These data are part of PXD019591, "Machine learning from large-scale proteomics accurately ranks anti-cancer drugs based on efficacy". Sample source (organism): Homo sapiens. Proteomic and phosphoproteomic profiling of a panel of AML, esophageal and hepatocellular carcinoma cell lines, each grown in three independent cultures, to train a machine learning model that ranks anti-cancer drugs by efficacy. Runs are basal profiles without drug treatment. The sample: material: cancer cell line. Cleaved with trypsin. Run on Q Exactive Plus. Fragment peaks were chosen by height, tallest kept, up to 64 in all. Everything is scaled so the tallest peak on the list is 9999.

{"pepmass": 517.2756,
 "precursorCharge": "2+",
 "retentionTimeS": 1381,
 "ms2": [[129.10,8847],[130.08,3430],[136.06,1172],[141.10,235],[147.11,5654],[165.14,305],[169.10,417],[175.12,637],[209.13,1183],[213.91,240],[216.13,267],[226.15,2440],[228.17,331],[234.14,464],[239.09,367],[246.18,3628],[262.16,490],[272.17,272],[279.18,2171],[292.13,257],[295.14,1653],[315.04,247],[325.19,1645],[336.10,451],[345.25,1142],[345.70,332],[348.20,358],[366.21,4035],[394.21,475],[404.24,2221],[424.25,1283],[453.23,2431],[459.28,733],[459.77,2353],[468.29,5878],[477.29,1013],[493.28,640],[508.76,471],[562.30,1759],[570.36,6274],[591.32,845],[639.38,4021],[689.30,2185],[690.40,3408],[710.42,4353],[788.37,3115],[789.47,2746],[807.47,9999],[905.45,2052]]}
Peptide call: KPAS[Phospho]PQVVK
Match probability: 99%
PTMs: phosphorylation on S4; Formula: C43H77N12O15P; Calculated monoisotopic mass: 1032.5369 Da; Precursor mass error: -0.2 ppm; Intensity explained: 84%; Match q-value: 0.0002; Organism: Homo sapiens; Order not fixed by the main ion series: A3-S4, P5-Q6
Peak labels: 129.10 (y1-H2O), 130.08 (y1-NH3), 141.10 (int. PA-CO), 147.11 (y1), 169.10 (int. PA), 209.13 (b2-NH3), 226.15 (b2), 228.17 (y2-H2O), 246.18 (y2), 279.18 (b3-H2O), 325.19 (int. PQV), 336.10 (int. PAS[Phospho]), 345.25 (y3), 345.70 (b7-H3PO4++), 366.21 (b4-H3PO4), 404.24 (y8-H3PO4++), 424.25 (int. PQVV), 453.23 (y8++), 468.29 (p-H3PO4++), 508.76 (p-NH3++), 570.36 (y5), 591.32 (b6-H3PO4), 639.38 (y6-H3PO4), 689.30 (b6), 690.40 (b7-H3PO4), 710.42 (y7-H3PO4), 788.37 (b7), 807.47 (y8-H3PO4), 905.45 (y8)